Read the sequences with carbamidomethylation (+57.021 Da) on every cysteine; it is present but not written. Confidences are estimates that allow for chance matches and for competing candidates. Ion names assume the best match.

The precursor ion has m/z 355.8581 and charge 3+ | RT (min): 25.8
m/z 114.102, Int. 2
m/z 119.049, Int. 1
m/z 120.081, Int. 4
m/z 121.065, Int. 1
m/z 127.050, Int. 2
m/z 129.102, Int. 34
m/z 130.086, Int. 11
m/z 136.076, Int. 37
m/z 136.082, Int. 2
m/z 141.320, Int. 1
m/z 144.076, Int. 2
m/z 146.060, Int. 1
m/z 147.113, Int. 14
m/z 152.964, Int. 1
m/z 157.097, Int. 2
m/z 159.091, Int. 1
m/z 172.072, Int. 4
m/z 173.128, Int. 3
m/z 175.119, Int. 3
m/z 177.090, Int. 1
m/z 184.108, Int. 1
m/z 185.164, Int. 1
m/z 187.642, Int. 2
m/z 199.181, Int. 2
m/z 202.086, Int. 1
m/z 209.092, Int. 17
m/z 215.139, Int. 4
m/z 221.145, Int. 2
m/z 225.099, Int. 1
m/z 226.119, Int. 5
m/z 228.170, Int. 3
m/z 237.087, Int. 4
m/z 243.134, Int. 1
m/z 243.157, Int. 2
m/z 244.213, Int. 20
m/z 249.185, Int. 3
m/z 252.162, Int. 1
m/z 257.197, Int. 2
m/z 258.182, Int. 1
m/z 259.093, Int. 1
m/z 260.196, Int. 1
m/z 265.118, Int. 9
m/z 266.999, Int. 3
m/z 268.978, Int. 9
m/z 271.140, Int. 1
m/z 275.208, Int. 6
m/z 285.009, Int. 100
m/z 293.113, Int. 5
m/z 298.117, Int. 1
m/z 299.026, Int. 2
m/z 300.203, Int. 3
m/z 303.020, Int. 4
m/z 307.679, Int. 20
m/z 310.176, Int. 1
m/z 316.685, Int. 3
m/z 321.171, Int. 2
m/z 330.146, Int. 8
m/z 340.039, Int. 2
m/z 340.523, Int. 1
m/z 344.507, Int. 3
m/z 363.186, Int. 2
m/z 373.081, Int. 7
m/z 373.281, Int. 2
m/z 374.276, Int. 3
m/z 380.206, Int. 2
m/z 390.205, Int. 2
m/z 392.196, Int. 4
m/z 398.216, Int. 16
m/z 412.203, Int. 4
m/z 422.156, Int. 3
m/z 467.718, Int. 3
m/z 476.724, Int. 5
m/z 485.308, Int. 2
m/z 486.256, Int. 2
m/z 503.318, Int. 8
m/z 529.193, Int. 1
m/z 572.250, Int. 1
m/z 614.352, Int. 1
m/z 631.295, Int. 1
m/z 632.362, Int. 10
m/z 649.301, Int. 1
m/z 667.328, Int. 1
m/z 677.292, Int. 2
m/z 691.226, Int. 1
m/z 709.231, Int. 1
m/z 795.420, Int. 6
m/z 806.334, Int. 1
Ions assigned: y1-H2O = 129.102; y1-NH3 = 130.086; imm Y = 136.076; a2 = 144.076; y1 = 147.113; b2 = 172.072; y3^2 = 187.642; y4-H2O^2 = 243.157; y4^2 = 252.162; y2-H2O = 257.197; y2-NH3 = 258.182; b3 = 271.140; y2 = 275.208; y5-H2O^2 = 307.679; y5^2 = 316.685; y3 = 374.276; y6^2 = 398.216; int. YEE = 422.156; y4-H2O = 485.308; int. EEVK = 486.256; y4 = 503.318; y5-H2O = 614.352; y5 = 632.362; y6 = 795.420
Leading candidate: NGVYEEVKK
How sure: very high, 99%
Modifications: none
Theoretical neutral mass: 1064.5502 Da
Precursor mass error: +2.1 ppm
Backbone bonds with an ion: 7 of 8
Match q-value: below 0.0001
Precursor neutral mass: 1064.552 Da
Order taken from the database: N1-G2

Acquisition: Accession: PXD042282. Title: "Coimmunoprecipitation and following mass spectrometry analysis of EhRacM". Sample source (organism): Entamoeba histolytica HM-1:IMSS. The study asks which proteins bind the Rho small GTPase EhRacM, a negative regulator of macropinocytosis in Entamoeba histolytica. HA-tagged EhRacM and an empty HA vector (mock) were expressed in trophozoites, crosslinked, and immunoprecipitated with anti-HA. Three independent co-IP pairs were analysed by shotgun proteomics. The sample: strain: HM-1:IMSS; material: trophozoites; genotype: HA-EhRacM overexpression; treatment: DSP crosslinking; medium: BIS medium; extract: anti-HA co-immunoprecipitation eluate. The proteins were cleaved with trypsin. The data come from Orbitrap Fusion Lumos.